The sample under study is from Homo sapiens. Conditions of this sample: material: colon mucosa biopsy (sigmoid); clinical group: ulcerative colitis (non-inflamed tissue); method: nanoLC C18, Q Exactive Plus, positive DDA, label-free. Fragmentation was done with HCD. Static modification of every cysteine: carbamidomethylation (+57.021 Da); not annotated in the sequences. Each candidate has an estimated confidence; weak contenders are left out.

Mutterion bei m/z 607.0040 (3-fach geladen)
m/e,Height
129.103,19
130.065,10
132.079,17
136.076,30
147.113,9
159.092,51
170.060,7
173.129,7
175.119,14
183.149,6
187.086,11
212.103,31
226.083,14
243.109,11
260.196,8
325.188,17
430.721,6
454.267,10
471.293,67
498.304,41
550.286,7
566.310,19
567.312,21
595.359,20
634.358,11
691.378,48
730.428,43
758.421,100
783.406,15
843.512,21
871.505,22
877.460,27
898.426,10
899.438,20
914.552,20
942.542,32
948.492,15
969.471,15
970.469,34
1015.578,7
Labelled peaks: 147.113 (y1 +K), 260.196 (y2 +L), 471.293 (y4 +PN), 634.358 (y5 +Y), 691.378 (y6 +G), 877.460 (y7 +W), 948.492 (y8 +A), 498.304 (b4), 595.359 (b5 +P), 758.421 (b6 +Y), 871.505 (b7 +I), 942.542 (b8 +A), 129.103 (y1-H2O), 454.267 (y4-NH3), 430.721 (y7-NH3^2+), 730.428 (a6), 843.512 (a7), 914.552 (a8), 212.103 (internal PN), 325.188 (internal PNL), 136.076 (imm(Y)), 159.092 (imm(W))
Sequence: RIVEPYIAWGYPNLK
Reliability: almost certain
Modified residues: none | Monoisotopic mass: 1817.9828 Da | Precursor mass error: +4.0 ppm | Explained intensity: 73% | Source protein: Large ribosomal subunit protein uL30 (RPL7, P18124) | Residues: 134-148 | Organism: Homo sapiens